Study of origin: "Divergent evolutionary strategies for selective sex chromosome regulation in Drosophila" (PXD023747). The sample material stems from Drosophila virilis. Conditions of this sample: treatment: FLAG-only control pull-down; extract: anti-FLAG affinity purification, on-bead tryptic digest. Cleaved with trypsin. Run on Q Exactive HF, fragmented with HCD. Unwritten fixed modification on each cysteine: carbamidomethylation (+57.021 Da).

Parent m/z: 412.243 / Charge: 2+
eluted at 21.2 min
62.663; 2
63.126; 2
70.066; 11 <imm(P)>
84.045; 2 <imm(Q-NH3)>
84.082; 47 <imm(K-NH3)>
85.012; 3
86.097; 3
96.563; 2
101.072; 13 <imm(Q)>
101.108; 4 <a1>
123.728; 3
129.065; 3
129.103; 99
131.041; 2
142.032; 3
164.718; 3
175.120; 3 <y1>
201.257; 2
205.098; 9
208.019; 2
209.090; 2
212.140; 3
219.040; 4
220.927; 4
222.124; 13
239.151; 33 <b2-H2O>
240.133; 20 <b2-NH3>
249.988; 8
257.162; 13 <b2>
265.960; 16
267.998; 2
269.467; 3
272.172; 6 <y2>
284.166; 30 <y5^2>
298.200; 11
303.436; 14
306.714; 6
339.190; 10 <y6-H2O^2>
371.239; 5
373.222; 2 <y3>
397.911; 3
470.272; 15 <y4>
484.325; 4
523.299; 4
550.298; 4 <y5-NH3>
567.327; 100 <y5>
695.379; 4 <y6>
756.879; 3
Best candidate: KQPPTPR (99%)
Calculated mass: 822.4712 Da | Share of listed intensity explained: 56% | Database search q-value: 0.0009 | Protein: Exosome complex component RRP45 (Dvir\GJ11305, B4LC44) | Residues: 402-408 | Neutral mass: 822.471 Da | Order taken from the database: none